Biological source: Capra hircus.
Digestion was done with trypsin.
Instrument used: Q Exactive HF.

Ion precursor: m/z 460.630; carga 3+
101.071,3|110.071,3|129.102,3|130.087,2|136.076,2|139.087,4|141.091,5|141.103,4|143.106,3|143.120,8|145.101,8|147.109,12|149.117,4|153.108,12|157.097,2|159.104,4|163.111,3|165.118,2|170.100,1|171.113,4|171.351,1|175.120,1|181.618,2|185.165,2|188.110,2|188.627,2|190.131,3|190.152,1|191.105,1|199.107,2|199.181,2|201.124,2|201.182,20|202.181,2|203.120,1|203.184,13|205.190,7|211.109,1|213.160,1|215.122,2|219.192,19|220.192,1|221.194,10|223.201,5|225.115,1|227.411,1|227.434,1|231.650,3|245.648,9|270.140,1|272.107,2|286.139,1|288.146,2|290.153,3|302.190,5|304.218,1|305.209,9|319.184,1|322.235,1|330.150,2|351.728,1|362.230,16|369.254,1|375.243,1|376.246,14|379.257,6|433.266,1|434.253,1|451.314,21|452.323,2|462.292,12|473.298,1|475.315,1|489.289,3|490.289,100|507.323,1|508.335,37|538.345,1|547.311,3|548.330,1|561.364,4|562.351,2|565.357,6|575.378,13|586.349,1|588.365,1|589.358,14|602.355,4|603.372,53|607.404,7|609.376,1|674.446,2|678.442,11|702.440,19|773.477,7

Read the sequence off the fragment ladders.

The precursor has m/z 460.630 and charge 3+, which gives a neutral mass of 1378.868 Da.

For the y series, read from the C-terminus and start from water plus a proton (19.018):
y1 451.314: +432.296 = K(+304.21)
y2 508.335: +57.021 = G
y3 607.404: +99.069 = V
y4 678.442: +71.038 = A
What is left from the last y ion to MH+: 701.43 = an unread stretch

b-ion series, N-terminus onward, starting at 1.007 (a proton):
b1 362.230: +361.223 = G with the terminal +304.21
b2 490.289: +128.059 = Q
b3 603.372: +113.083 = L/I
b4 702.440: +99.068 = V
b5 773.477: +71.037 = A
From: last b ion; to: whole peptide (MH+ - H2O); difference: 588.39 = maybe K(+304.21) + R; order not shown

It matches [iTRAQ8plex]-GQLVAVGK[iTRAQ8plex], which is 1378.876 Da by calculation. The ladders do not distinguish L from I.

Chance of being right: 99%
Assignments:
ion	m/z
imm(Q)	101.071
int(VG-CO)	129.102
int(VG)	157.097
int(VA)	171.113
int(LV-CO)	185.165
int(LV)	213.160
intact tag	305.209
b1	362.230
y1	451.314
a2	462.292
b2	490.289
y2	508.335
a3	575.378
b3-NH3	586.349
b3	603.372
y3	607.404
a4	674.446
y4	678.442
b4	702.440
b5	773.477